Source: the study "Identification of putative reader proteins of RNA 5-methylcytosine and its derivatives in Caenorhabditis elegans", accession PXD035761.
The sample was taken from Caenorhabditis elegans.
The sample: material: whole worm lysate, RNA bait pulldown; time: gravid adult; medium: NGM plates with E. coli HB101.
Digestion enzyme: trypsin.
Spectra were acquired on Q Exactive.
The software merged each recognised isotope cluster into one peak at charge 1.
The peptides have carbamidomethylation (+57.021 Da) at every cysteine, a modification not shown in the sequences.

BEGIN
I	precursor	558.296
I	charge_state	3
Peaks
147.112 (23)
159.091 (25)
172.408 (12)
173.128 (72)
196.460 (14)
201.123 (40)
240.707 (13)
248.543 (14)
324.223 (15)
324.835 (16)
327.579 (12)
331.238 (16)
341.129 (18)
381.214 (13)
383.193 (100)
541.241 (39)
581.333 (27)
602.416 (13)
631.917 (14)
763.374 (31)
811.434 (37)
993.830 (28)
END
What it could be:
1. NTLRDYVMVSYLAK, 0.90
Modifications: none | Molecular formula: C75H121N19O22S | Calculated mass: 1671.8654 Da | Share of listed intensity explained: 29% | Protein match: Eukaryotic translation initiation factor 3 subunit F (eif-3.F, Q18967) | Species: Caenorhabditis elegans | Observed mass: 1671.866 Da | Order not shown by the fragments: N1-Y6, M8-V9, S10-Y11, L12-A13
Fragment matches: 147.11 y1, 201.12 y2-NH3, 331.24 y3, 581.33 y5, 763.37 b6, 811.43 y7